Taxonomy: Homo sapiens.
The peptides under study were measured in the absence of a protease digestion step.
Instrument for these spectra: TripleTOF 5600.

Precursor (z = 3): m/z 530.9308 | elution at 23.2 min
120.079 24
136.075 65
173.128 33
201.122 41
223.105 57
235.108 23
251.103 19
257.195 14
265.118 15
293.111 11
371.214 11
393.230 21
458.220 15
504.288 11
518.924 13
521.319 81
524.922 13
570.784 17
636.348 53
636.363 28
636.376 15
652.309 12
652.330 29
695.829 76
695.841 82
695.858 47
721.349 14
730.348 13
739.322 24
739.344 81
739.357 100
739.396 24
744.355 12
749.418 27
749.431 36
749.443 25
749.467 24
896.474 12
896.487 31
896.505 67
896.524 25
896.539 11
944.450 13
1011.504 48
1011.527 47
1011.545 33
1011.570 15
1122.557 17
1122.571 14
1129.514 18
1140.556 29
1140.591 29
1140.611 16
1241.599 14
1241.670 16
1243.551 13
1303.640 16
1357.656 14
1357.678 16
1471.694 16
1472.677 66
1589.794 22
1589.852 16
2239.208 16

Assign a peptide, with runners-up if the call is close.
LSSYEDFLDARFK
Assignment confidence: 0.99

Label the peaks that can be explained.
739.357 = y12²⁺, 695.841 = y11²⁺, 521.319 = y4, 896.505 = y7, 136.075 = Imm-Y, 223.105 = int(SY-CO), 636.348 = y5, 1011.527 = y8, 201.122 = b2, 749.431 = y6, 173.128 = a2, 1140.556 = y9, 120.079 = Imm-F, 251.103 = int(SY), 570.784 = y9²⁺, 1122.557 = y9-H2O, 1303.640 = y10, 265.118 = int(YE-CO), 730.348 = y12-H2O²⁺, 524.922 = p-H2O³⁺, 652.309 = y10²⁺, 504.288 = y4-NH3, 293.111 = int(YE)

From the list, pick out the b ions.
b2.

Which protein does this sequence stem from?
Leucyl-cystinyl aminopeptidase (LNPEP, Q9UIQ6), residues 505 to 517.